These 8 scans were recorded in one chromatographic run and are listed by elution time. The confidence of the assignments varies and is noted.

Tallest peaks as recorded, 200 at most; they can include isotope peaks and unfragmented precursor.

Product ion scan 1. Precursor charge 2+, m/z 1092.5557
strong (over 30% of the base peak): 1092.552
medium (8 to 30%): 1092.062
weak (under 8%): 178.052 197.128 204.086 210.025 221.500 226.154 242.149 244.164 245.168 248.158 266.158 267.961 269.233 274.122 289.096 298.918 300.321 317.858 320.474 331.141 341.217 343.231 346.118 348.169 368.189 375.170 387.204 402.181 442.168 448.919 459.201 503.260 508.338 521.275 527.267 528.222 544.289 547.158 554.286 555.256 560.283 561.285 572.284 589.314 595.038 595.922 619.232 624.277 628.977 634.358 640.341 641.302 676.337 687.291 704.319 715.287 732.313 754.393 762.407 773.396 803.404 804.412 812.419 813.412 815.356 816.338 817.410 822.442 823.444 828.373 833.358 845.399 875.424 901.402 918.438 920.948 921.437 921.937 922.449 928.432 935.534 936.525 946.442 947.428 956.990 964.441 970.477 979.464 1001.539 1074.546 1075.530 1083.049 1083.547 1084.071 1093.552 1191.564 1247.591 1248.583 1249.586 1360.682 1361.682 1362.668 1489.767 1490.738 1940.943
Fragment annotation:
- y_2-H2O, 226.154
- b_3, 242.149
- y_2, 244.164
- y_2 M+1, 245.168
- b_4, 341.217
- y_3, 343.231
- y_4, 503.260
- y_5, 560.283
- y_5 M+1, 561.285
- b_7-H2O, 676.337
- y_7, 773.396
- b_16-NH3++, 803.404
- y_15++, 813.412
- b_8, 822.442
- b_8 M+1, 823.444
- y_17++, 921.437
- y_17++ M+1, 921.937
- b_9, 935.534
- precursor-NH3++, 1083.049
- precursor-NH3++ M+1, 1083.547
- y_12, 1247.591
- y_13, 1360.682
- y_13 M+1, 1361.682
- y_18, 1940.943
Match: AAVVESHKLGGTC[Carbamidomethyl]VNVGC[Carbamidomethyl]VPK via the M+2 peak
Probability correct: 80%
Also possible: AAVVESHKLGGTC[Carbamidomethyl]VN[Deamidated]VGC[Carbamidomethyl]VPK via the M+1 peak [10%]
Either deamidation, or the instrument picked a heavier isotope.
Neutral mass: 2183.097 Da (M+2 peak)

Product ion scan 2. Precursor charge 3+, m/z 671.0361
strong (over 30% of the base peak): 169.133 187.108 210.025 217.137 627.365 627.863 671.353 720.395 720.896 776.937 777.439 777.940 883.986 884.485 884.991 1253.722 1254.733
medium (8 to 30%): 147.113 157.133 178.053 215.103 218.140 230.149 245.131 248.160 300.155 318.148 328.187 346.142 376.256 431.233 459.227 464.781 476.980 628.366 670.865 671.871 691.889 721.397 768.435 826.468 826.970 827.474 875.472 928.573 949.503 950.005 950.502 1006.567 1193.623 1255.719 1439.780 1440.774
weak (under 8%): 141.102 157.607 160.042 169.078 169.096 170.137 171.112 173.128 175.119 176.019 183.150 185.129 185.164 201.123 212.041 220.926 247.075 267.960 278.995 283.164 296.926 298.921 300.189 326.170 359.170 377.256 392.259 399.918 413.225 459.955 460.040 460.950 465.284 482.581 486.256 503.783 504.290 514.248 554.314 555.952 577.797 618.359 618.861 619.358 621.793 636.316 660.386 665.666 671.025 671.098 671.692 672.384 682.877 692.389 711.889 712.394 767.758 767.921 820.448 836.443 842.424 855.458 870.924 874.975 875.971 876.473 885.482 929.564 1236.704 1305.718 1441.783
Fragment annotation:
- y_1, 147.113
- IG internal, 171.112
- N[Deamidated]V-CO internal, 187.108
- N[Deamidated]V internal, 215.103
- a_2, 217.137
- a_2 M+1, 218.140
- y_2-H2O, 230.149
- b_2, 245.131
- MN[Deamidated] internal, 247.075
- y_2, 248.160
- IGE internal, 300.155
- PID internal, 326.170
- N[Deamidated]VI internal, 328.187
- MN[Deamidated]V internal, 346.142
- y_3, 376.256
- y_3 M+1, 377.256
- a_4, 431.233
- b_4, 459.227
- y_8++, 464.781
- y_8++ M+1, 465.284
- y_11-H2O++, 618.359
- y_11-H2O++ M+1, 618.861
- y_11-H2O++ M+2, 619.358
- y_11++, 627.365
- y_11++ M+1, 627.863
- y_11++ M+2, 628.366
- y_12-H2O++, 682.877
- y_12++, 691.889
- y_12++ M+1, 692.389
- y_13-NH3++, 711.889
- y_13-NH3++ M+1, 712.394
- y_13++, 720.395
- y_13++ M+1, 720.896
- y_13++ M+2, 721.397
- y_14++, 776.937
- y_14++ M+1, 777.439
- y_14++ M+2, 777.940
- y_15++, 826.468
- y_15++ M+1, 826.970
- y_15++ M+2, 827.474
- y_16-H2O++, 874.975
- y_16-NH3++, 875.472
- y_16-NH3++ M+1, 875.971
- y_16-NH3++ M+2, 876.473
- y_16++, 883.986
- y_16++ M+1, 884.485
- y_16++ M+2, 884.991
- y_17++, 949.503
- y_17++ M+1, 950.005
- y_17++ M+2, 950.502
- y_11-NH3, 1236.704
- y_11, 1253.722
- y_11 M+1, 1254.733
- y_13, 1439.780
- y_13 M+1, 1440.774
- y_13 M+2, 1441.783
Match: IMN[Deamidated]VIGEPIDERGPIKTK
Probability correct: 99%
Also possible: -
Monoisotopic mass: 2010.0820 Da
Error: +2.2 ppm
Neutral mass: 2010.086 Da

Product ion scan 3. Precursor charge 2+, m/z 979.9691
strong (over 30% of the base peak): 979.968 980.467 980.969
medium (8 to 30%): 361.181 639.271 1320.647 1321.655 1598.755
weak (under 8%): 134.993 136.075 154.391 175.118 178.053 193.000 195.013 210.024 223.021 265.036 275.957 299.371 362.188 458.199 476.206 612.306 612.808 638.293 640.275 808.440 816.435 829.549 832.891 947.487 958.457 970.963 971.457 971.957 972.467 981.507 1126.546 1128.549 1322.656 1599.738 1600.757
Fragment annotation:
- immonium Y, 136.075
- y_1, 175.118
- y_3, 361.181
- y_3 M+1, 362.188
- y_4-H2O, 458.199
- y_4, 476.206
- y_10++, 612.306
- y_10++ M+1, 612.808
- y_5, 639.271
- y_5 M+1, 640.275
- y_15++, 832.891
- precursor-H2O++, 970.963
- precursor-NH3++, 971.457
- precursor-NH3++ M+1, 971.957
- precursor-NH3++ M+2, 972.467
- precursor++, 979.968
- precursor++ M+1, 980.467
- precursor++ M+2, 980.969
- b_12, 1320.647
- b_12 M+1, 1321.655
- b_12 M+2, 1322.656
- b_14, 1598.755
Match: FFPASADRTVIDYN[Deamidated]GER
Probability correct: 90%
Also possible: -
Monoisotopic mass: 1957.9170 Da
Error: +3.4 ppm
Neutral mass: 1957.924 Da

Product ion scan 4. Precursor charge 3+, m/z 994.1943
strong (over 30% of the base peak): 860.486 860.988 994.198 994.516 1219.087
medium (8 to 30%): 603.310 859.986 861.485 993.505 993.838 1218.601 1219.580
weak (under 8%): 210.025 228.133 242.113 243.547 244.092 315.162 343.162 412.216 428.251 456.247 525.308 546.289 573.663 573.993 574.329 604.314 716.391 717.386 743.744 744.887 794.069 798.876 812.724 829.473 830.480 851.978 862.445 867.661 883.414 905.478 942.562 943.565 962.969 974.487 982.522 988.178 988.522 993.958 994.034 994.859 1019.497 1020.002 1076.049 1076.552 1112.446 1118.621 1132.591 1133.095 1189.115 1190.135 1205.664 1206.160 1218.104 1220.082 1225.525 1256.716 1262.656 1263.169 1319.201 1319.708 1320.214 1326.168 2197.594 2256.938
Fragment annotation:
- b_3, 244.092
- b_4, 343.162
- a_5, 428.251
- b_5, 456.247
- y_6, 546.289
- y_7, 603.310
- y_7 M+1, 604.314
- y_8, 716.391
- y_9, 829.473
- y_9 M+1, 830.480
- b_16++, 862.445
- y_10, 942.562
- y_10 M+1, 943.565
- b_18++, 962.969
- precursor-NH3+++, 988.178
- b_19++, 1019.497
- b_19++ M+1, 1020.002
- b_20++, 1076.049
- b_20++ M+1, 1076.552
- b_11, 1112.446
- b_21++, 1132.591
- b_21++ M+1, 1133.095
- b_22++, 1189.115
- b_12, 1225.525
- y_13, 1256.716
- y_24++, 1262.656
- y_25++, 1319.201
- y_25++ M+1, 1319.708
- y_25++ M+2, 1320.214
Match: GGEVLDSSHDDIKLEKSNILLLGPTGSGK via the M+1 peak
Probability correct: 90%
Also possible: -
Monoisotopic mass: 2978.5560 Da
Neutral mass: 2979.561 Da (M+1 peak)

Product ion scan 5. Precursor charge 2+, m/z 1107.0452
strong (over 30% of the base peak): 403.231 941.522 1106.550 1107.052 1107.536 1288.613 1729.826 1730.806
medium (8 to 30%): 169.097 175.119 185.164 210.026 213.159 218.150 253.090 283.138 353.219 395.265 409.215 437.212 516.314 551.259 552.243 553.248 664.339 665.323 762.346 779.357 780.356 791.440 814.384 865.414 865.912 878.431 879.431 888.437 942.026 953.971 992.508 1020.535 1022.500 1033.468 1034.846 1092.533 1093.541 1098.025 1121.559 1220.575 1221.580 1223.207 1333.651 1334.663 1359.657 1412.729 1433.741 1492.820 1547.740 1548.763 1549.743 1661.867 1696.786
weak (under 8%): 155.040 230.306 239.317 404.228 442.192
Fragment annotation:
- a_4, 409.215
- b_4, 437.212
- b_5, 551.259
- b_6, 664.339
- b_7-NH3, 762.346
- b_7, 779.357
- b_8, 878.431
- precursor-H2O++, 1098.025
- y_14, 1549.743
Match: LGEHNIDVLEGGEQFIDAEK
Probability correct: 25%
Also possible: LGEHN[Deamidated]INVLEGNEQFVNSAK [25%]; LGEHNIN[Deamidated]VLEGNEQFVNSAK [15%]
Neutral mass: 2212.076 Da

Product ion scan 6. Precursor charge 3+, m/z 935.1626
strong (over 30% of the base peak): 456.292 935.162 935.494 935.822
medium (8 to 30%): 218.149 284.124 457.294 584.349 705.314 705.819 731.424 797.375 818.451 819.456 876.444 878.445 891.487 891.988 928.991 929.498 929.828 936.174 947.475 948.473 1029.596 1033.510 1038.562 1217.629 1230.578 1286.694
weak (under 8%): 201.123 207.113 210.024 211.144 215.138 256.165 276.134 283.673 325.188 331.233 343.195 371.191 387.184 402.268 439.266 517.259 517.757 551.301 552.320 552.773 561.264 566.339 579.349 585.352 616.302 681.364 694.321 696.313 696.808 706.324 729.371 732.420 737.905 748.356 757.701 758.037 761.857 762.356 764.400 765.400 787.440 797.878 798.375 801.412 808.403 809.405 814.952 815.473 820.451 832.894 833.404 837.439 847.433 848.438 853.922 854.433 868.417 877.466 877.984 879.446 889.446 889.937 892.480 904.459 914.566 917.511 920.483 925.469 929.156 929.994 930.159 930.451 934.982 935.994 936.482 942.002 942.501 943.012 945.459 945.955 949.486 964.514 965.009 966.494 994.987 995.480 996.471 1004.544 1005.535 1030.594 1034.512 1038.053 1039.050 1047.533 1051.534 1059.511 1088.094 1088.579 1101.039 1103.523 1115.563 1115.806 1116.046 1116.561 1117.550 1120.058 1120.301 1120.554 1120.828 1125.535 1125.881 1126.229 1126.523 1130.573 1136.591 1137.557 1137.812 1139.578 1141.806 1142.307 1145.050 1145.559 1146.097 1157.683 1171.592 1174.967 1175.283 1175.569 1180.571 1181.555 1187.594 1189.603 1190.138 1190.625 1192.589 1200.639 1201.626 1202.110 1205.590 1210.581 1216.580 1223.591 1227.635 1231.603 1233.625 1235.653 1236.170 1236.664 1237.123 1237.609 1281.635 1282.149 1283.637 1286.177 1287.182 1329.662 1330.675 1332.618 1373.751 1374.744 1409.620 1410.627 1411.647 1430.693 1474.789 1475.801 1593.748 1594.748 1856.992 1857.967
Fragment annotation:
- y_2-NH3, 201.123
- y_2, 218.149
- ALA internal, 256.165
- PAD internal, 284.124
- y_3, 331.233
- KDV internal, 343.195
- ADVT internal, 387.184
- y_4, 402.268
- y_11++, 579.349
- b_7, 729.371
- y_14++, 737.905
- y_15++, 787.440
- a_8, 848.438
- b_8, 876.444
- y_9, 914.566
- y_18-NH3++, 920.483
- y_18++, 928.991
- precursor-H2O+++, 929.156
- precursor-NH3+++, 929.498
- precursor-NH3+++ M+1, 929.828
- precursor-NH3+++ M+2, 930.159
- b_9-NH3, 930.451
- precursor+++, 935.162
- precursor+++ M+1, 935.494
- precursor+++ M+2, 935.822
- b_18++, 945.459
- b_18++ M+1, 945.955
- b_9, 947.475
- b_9 M+1, 948.473
- y_19++, 964.514
- y_19++ M+1, 965.009
- b_19++, 994.987
- b_19++ M+1, 995.480
- y_10, 1029.596
- y_10 M+1, 1030.594
- y_20++, 1038.053
- y_20++ M+1, 1038.562
- b_21-NH3++, 1101.039
- b_11, 1115.563
- b_11 M+1, 1116.561
- y_22-NH3++, 1130.573
- b_22++, 1145.050
- b_22++ M+1, 1145.559
- y_11, 1157.683
- y_23-NH3++, 1187.594
- b_23-H2O++, 1192.589
- b_23++, 1201.626
- b_12, 1230.578
- b_24++, 1237.123
- y_25++, 1281.635
- b_13, 1329.662
- b_13 M+1, 1330.675
- y_13, 1373.751
- y_13 M+1, 1374.744
- b_14, 1430.693
- y_14, 1474.789
- y_14 M+1, 1475.801
- y_18, 1856.992
Match: KLGNNCVFAPADVTSEKDVQTALALAK
Probability correct: 99%
Also possible: -
Monoisotopic mass: 2802.4586 Da
Error: +2.6 ppm
Neutral mass: 2802.466 Da

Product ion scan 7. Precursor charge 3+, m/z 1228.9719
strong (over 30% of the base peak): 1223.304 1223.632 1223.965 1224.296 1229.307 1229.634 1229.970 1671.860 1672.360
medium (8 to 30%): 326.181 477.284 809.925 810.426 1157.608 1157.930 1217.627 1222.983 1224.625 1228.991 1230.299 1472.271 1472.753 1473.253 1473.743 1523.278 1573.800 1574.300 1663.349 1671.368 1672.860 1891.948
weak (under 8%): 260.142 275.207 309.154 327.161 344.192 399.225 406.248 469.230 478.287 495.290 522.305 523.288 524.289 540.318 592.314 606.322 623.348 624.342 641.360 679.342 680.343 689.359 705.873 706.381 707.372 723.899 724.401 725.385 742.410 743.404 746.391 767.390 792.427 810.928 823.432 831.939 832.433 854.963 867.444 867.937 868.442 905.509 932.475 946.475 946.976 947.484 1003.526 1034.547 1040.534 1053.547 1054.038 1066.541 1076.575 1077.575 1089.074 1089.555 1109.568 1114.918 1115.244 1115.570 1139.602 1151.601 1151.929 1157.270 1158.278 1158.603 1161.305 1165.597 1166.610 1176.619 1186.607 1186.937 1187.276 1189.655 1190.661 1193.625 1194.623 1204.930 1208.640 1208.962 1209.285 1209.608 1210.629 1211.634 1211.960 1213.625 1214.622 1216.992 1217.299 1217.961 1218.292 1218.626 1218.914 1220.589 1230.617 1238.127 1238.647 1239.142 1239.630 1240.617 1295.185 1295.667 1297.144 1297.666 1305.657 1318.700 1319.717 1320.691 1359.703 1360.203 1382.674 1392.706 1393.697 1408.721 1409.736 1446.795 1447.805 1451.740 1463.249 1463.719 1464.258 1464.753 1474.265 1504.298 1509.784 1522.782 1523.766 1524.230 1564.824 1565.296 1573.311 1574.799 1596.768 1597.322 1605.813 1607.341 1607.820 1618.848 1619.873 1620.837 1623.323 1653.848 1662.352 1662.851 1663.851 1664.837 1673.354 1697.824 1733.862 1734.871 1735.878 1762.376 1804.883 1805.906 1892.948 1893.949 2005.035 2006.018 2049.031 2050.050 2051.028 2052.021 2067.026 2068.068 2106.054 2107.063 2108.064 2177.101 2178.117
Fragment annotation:
- MK internal, 260.142
- y_2, 275.207
- b_3-H2O, 326.181
- b_3-NH3, 327.161
- b_3, 344.192
- PVTT internal, 399.225
- y_3, 406.248
- PEEI internal, 469.230
- y_4, 477.284
- y_4 M+1, 478.287
- b_5-H2O, 522.305
- b_5-NH3, 523.288
- b_5-NH3 M+1, 524.289
- b_5, 540.318
- y_5, 592.314
- b_6-H2O, 623.348
- b_6-NH3, 624.342
- b_6, 641.360
- y_6, 679.342
- y_6 M+1, 680.343
- y_13++, 723.899
- b_7-H2O, 724.401
- b_7-NH3, 725.385
- b_7, 742.410
- b_14-NH3++, 746.391
- y_7, 792.427
- y_15++, 809.925
- y_15++ M+1, 810.426
- y_15++ M+2, 810.928
- b_16-H2O++, 831.939
- b_16-NH3++, 832.433
- y_16++, 867.444
- y_8, 905.509
- b_18-NH3++, 932.475
- y_18++, 946.475
- y_18++ M+1, 946.976
- y_18++ M+2, 947.484
- y_20++, 1053.547
- y_10, 1076.575
- y_10 M+1, 1077.575
- y_21++, 1089.074
- y_33+++, 1157.270
- y_11, 1189.655
- y_11 M+1, 1190.661
- b_11-NH3, 1193.625
- b_11-NH3 M+1, 1194.623
- b_11, 1210.629
- precursor-H2O+++, 1222.983
- precursor-NH3+++, 1223.304
- precursor-NH3+++ M+1, 1223.632
- precursor-NH3+++ M+2, 1223.965
- precursor-NH3+++ M+3, 1224.296
- y_24++, 1238.127
- y_12, 1318.700
- b_13-NH3, 1392.706
- b_13-NH3 M+1, 1393.697
- b_13, 1409.736
- y_13, 1446.795
- y_13 M+1, 1447.805
- y_28-H2O++, 1463.249
- y_28-NH3++, 1463.719
- y_28++, 1472.271
- y_29++, 1522.782
- y_29++ M+1, 1523.278
- y_30++, 1573.311
- y_30++ M+1, 1573.800
- y_30++ M+2, 1574.300
- y_30++ M+3, 1574.799
- y_15, 1618.848
- y_32-H2O++, 1662.352
- b_16-H2O, 1662.851
- b_16-H2O M+1, 1663.851
- y_32++, 1671.368
- y_16, 1733.862
- y_16 M+1, 1734.871
- y_16 M+2, 1735.878
- y_17, 1804.883
- y_18, 1891.948
- y_18 M+1, 1892.948
- y_18 M+2, 1893.949
- y_19, 2005.035
- b_20-H2O, 2049.031
- b_20-NH3, 2050.050
- b_20, 2067.026
- y_20, 2106.054
- y_20 M+1, 2107.063
- y_20 M+2, 2108.064
- y_21, 2177.101
- y_21 M+1, 2178.117
Match: QSKPVTTPEEIAQVATISAN[Deamidated]GDKEIGNIISDAMKK
Probability correct: 99%
Also possible: -
Monoisotopic mass: 3683.8928 Da
Error: +0.3 ppm
Neutral mass: 3683.894 Da

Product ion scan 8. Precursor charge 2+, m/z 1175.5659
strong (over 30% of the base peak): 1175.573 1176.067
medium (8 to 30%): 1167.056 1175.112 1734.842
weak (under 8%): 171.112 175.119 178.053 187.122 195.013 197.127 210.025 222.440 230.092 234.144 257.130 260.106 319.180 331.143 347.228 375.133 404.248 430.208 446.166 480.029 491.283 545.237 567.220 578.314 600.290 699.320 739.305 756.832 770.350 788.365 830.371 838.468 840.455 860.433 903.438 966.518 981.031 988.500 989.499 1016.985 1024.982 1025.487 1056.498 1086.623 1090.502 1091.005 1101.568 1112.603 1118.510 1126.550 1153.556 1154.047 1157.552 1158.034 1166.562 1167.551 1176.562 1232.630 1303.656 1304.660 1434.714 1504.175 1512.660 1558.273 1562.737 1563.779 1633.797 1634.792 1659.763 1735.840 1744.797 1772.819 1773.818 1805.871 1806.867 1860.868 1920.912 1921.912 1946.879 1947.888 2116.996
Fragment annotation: none
Match: not identified
Neutral mass: 2349.117 Da

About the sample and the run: The study covers Homo sapiens and Mus musculus. enzyme=trypsin. Measured on Q Exactive.